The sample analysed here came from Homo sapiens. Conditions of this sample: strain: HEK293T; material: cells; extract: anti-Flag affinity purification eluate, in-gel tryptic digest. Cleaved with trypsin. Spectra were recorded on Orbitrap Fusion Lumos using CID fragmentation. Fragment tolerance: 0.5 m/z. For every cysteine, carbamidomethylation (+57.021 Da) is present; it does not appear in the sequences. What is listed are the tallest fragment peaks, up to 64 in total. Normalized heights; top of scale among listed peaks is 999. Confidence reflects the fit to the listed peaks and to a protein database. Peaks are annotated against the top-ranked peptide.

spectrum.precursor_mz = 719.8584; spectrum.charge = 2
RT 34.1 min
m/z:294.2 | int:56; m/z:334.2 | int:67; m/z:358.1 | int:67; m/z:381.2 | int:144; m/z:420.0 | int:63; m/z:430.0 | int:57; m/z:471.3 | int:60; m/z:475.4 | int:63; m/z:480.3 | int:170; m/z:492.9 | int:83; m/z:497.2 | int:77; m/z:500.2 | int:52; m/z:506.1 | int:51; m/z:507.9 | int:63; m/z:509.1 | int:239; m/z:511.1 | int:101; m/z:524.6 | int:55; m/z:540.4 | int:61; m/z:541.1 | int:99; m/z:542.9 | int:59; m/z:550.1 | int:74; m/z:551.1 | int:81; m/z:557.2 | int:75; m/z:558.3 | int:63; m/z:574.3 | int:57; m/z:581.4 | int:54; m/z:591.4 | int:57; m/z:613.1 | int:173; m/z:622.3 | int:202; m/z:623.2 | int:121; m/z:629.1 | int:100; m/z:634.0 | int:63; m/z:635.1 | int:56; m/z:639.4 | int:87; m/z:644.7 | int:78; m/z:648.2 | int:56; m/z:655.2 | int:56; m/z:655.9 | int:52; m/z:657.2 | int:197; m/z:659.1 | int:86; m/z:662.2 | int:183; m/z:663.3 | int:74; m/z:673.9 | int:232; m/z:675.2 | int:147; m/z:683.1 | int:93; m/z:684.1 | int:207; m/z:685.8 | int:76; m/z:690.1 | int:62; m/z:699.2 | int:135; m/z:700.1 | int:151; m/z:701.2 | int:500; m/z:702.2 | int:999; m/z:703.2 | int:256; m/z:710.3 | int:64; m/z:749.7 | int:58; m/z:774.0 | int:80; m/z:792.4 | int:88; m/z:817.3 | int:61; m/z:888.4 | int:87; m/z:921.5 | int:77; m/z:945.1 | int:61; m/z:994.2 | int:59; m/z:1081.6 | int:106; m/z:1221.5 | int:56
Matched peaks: y(3) = 381.2, y(4) = 480.3, y(6) = 622.3, y(8) = 792.4, y(9) = 921.5, y(10) = 1081.6, b(3) = 358.1, b(7) = 817.3, b(8) = 888.4, b(11) = 1221.5, b(4)-H2O = 500.2
Match: MLLCEAVAAVM[Dioxidation]AK [0.90]
Mods: dioxidation on M11 | Elemental formula: C60H107N15O19S3 | Calculated monoisotopic mass: 1437.7030 Da | Precursor mass error: -0.5 ppm | Bonds covered: 8 of 12 | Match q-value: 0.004 | Protein match: Arginine--tRNA ligase, cytoplasmic (RARS1, P54136) | Taxon: Homo sapiens | Stretches of unproven order: M1-L3, A6-V7, A12-K13